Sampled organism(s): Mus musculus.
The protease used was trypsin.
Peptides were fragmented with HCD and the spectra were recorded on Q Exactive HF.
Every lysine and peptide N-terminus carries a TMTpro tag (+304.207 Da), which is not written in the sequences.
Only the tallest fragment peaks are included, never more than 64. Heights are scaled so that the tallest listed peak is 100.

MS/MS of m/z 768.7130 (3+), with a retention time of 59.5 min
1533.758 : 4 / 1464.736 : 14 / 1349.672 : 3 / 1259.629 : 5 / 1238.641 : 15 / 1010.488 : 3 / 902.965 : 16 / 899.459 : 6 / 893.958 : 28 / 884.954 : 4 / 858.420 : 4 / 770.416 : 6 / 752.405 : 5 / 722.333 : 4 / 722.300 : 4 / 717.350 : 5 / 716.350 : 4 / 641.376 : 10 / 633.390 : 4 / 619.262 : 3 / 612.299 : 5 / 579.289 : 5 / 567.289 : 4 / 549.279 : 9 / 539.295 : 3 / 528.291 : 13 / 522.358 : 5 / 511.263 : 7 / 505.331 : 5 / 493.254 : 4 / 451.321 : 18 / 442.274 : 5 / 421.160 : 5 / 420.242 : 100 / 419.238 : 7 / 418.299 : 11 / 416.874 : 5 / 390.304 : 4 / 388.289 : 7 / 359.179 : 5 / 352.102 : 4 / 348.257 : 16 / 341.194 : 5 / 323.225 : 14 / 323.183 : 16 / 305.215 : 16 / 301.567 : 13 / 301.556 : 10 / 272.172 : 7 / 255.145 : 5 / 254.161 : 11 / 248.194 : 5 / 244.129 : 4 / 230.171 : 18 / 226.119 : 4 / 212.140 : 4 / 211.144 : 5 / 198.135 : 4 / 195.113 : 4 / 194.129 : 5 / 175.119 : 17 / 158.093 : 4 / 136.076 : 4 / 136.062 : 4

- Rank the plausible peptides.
  DPRS(ph)PEPLEEELPQQR - secure

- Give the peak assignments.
  y1-17 at 158.093, y1 at 175.119, internal PL at 211.144, internal PQ at 226.119, internal PR at 254.161, whole tag at 305.215, b1 at 420.242, internal PRS(ph) at 421.160, y4-17 at 511.263, y4 at 528.291, y5 at 641.376, y6-18 at 752.405, y6 at 770.416, y15-98^2+ at 893.958, y7 at 899.459, y8-18 at 1010.488, y10 at 1238.641, y11-18 at 1349.672, y12 at 1464.736, y13-98 at 1533.758

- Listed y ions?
  y1, y4, y5, y6, y7, y10 and y12.

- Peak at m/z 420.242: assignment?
  m/z 420.242 is assigned as b1, that is, the first residue (D), charge 1+.